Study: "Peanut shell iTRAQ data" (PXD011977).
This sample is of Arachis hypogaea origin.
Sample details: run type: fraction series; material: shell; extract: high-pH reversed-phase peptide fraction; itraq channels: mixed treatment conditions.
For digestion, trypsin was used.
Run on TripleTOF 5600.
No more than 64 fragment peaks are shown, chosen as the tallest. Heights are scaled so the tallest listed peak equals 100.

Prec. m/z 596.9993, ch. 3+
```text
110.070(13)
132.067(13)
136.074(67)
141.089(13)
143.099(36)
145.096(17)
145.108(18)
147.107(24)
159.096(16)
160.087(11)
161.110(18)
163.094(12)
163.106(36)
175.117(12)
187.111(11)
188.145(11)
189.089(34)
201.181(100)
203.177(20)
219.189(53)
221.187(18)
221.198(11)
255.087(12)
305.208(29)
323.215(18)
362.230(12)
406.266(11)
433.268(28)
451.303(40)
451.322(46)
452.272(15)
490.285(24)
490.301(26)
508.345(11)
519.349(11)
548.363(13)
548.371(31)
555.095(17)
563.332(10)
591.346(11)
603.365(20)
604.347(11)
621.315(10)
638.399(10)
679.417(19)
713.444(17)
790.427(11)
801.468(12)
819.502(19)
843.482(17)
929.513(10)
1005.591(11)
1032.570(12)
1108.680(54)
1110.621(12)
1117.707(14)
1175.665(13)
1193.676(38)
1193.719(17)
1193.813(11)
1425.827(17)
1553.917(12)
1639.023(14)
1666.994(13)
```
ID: (+304.21)-GQLESYQMPK(+304.21) (confidence 0.99)
Mods: an iTRAQ 8-plex tag on the N-terminus and an iTRAQ 8-plex tag on K10
Mass error: +3.3 ppm
Backbone bonds with an ion: 6 of 9
Measured neutral mass: 1787.976 Da
Order not shown by the fragments: E4-Q7
Matched peaks:
| m/z | ion |
|---|---|
| 136.074 | imm Y |
| 362.230 | b1 |
| 451.322 | y1 |
| 490.301 | b2 |
| 548.371 | y2 |
| 603.365 | b3 |
| 679.417 | y3 |